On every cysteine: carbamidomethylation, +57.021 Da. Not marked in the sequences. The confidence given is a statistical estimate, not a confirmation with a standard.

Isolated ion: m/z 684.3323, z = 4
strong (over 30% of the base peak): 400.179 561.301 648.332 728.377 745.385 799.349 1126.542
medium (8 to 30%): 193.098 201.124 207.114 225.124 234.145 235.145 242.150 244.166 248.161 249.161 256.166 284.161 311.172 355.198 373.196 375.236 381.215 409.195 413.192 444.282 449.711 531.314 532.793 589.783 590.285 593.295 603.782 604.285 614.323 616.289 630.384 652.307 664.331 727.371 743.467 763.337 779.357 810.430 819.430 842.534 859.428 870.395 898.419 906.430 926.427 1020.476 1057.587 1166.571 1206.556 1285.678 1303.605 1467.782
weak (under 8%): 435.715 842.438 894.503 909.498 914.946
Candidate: DRHFAGDVLGYVTPWNSHGYDVTK (prob. 0.90)
Mods: none | Monoisotopic mass: 2733.2936 Da | Bond coverage: 8 of 23 | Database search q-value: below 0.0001 | Source protein: Chitinase domain-containing protein 1 (CHID1, Q9BWS9) | Protein's organism: Homo sapiens | Precursor neutral mass: 2733.300 Da
Peak assignments: y_2 (248.161); y_8 (906.430); y_9 (1020.476); y_10 (1206.556); y_10++ (603.782); y_11 (1303.605); y_11++ (652.307); b_3 (409.195); b_7 (799.349); b_7++ (400.179); b_8 (898.419); b_8++ (449.711); b_16++ (914.946); y_6-H2O (664.331); int(HFAG) (413.192); y_10++ isotope (604.285)

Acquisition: Sample from Homo sapiens. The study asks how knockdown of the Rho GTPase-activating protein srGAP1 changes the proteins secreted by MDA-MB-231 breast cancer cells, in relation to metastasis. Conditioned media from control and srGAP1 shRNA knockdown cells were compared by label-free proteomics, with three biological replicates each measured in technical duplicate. The sample: strain: MDA-MB-231; material: conditioned medium (secretome); health: breast cancer; time: 48 h conditioning. The proteins were cleaved with trypsin. Acquisition instrument: Q Exactive HF.